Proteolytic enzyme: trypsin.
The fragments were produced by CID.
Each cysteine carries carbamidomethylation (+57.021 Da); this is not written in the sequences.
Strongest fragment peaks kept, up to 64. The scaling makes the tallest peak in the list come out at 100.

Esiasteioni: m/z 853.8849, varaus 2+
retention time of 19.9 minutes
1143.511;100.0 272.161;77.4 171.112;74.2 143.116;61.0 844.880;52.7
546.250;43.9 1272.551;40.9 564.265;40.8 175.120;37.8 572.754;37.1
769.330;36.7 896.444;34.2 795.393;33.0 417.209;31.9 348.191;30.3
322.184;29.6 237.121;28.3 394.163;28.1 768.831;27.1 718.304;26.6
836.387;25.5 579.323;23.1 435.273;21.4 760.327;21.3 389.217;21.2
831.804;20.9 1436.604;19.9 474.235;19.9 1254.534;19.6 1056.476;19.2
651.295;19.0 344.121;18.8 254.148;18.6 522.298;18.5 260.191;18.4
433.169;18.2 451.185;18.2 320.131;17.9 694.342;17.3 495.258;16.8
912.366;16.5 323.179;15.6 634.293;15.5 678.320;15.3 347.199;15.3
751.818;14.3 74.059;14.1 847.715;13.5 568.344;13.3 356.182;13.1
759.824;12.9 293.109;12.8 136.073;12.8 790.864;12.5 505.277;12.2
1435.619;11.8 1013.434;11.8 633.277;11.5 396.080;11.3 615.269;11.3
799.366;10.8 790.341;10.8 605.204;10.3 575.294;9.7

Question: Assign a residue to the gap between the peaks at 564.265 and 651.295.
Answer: Observed 87.030, residue mass 87.032, matched to serine (S).

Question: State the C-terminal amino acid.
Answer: Arginine, R.

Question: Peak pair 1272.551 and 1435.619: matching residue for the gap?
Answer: The spacing comes out at 163.068. That corresponds to tyrosine (Y), residue mass 163.063.

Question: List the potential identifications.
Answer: GLTYESCTTDGSLFR - 0.99

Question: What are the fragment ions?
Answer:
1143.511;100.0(y10) 272.161;77.4(b3) 171.112;74.2(b2) 143.116;61.0(a2) 844.880;52.7(p-H2O 2+)
546.250;43.9(b5-H2O) 1272.551;40.9(y11) 564.265;40.8(b5) 175.120;37.8(y1) 572.754;37.1(none)
769.330;36.7(y13 2+ isotope) 896.444;34.2(y8) 795.393;33.0(y7) 417.209;31.9(b4-H2O) 348.191;30.3(internal SLF)
322.184;29.6(y2) 237.121;28.3(none) 394.163;28.1(none) 768.831;27.1(y13 2+) 718.304;26.6(y12 2+)
836.387;25.5(none) 579.323;23.1(y5) 435.273;21.4(y3) 760.327;21.3(y13-NH3 2+) 389.217;21.2(none)
831.804;20.9(none) 1436.604;19.9(none) 474.235;19.9(none) 1254.534;19.6(y11-H2O) 1056.476;19.2(y9)
651.295;19.0(b6) 344.121;18.8(none) 254.148;18.6(b3-H2O) 522.298;18.5(y4) 260.191;18.4(none)
433.169;18.2(none) 451.185;18.2(none) 320.131;17.9(none) 694.342;17.3(y6) 495.258;16.8(none)
912.366;16.5(b8) 323.179;15.6(none) 634.293;15.5(none) 678.320;15.3(none) 347.199;15.3(none)
751.818;14.3(none) 74.059;14.1(T immonium) 847.715;13.5(none) 568.344;13.3(none) 356.182;13.1(none)
759.824;12.9(y13-H2O 2+) 293.109;12.8(none) 136.073;12.8(Y immonium) 790.864;12.5(none) 505.277;12.2(y4-NH3)
1435.619;11.8(y12) 1013.434;11.8(b9) 633.277;11.5(b6-H2O) 396.080;11.3(none) 615.269;11.3(none)
799.366;10.8(none) 790.341;10.8(none) 605.204;10.3(none) 575.294;9.7(none)

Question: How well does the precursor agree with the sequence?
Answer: The m/z calculates to 853.8882, so the error is -3.8 ppm.

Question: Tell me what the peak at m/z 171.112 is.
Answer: The m/z 171.112 peak is b2, meaning the first 2 residues (GL), charge 1+.

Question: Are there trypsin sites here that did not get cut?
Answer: It has none.

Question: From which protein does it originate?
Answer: Fibronectin type-II domain-containing protein (A0A3Q2HEG1), residues 109 to 123.